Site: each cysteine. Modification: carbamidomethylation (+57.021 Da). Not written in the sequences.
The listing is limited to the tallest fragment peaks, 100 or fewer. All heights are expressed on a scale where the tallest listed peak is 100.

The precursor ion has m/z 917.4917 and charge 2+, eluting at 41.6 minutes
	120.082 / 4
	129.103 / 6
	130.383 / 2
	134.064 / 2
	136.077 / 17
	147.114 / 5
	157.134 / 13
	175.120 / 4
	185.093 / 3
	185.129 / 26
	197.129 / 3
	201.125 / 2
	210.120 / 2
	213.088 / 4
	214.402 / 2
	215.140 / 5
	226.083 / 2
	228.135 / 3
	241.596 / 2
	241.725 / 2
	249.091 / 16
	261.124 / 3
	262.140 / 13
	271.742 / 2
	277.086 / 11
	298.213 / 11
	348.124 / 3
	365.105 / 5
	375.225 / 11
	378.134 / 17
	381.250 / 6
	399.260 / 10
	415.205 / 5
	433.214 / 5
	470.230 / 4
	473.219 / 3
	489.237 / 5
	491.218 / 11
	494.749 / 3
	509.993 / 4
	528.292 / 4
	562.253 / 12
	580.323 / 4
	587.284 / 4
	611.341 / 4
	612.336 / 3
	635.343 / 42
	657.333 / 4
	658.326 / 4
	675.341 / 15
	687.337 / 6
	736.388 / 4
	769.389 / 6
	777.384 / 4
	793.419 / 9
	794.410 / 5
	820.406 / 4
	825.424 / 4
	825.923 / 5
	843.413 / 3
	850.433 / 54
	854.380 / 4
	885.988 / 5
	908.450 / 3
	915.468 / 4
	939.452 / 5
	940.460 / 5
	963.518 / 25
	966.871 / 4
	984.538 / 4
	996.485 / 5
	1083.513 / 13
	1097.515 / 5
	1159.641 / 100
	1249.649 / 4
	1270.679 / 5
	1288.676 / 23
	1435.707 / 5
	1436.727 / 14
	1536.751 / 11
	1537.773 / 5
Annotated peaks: 147.114 (y1) | 262.140 (y2) | 375.225 (y3) | 635.343 (y5) | 736.388 (y6) | 793.419 (y7) | 850.433 (y8) | 963.518 (y9) | 1159.641 (y11) | 580.323 (y11²⁺) | 1288.676 (y12) | 1435.707 (y13) | 1536.751 (y14) | 825.424 (y15²⁺) | 185.129 (b2) | 298.213 (b3) | 399.260 (b4) | 675.341 (b6) | 984.538 (b9) | 129.103 (y1-H2O) | 1270.679 (y12-H2O) | 381.250 (b4-H2O) | 528.292 (b5-H2O) | 611.341 (b6-CH4SO) | 657.333 (b6-H2O) | 157.134 (a2) | 197.129 (internal PV) | 215.140 (internal LT) | 228.135 (internal LGG) | 249.091 (internal TM(ox)) | 261.124 (internal PY) | 277.086 (internal M(ox)E) | 378.134 (internal TM(ox)E) | 489.237 (internal PYLD) | 491.218 (internal LTM(ox)E) | 136.077 (imm. Y) | 825.923 (y15²⁺ isotope)
Ranking:
1) AILTM(ox)EPVLGGTPYLDK (99%)
Modifications: oxidation on M5; Calculated mass: 1832.9594 Da; Error: +5.2 ppm; Share of listed intensity explained: 73%; Backbone bonds with an ion: 13 of 16; Protein match: N-acetylglutamate synthase, mitochondrial (NAGS, Q8N159); Protein positions: 428-444; Protein's organism: Homo sapiens; Order not fixed by the main ion series: A1-I2, P7-V8, P13-Y14

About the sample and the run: This one is from Homo sapiens. Peptides were fragmented with HCD.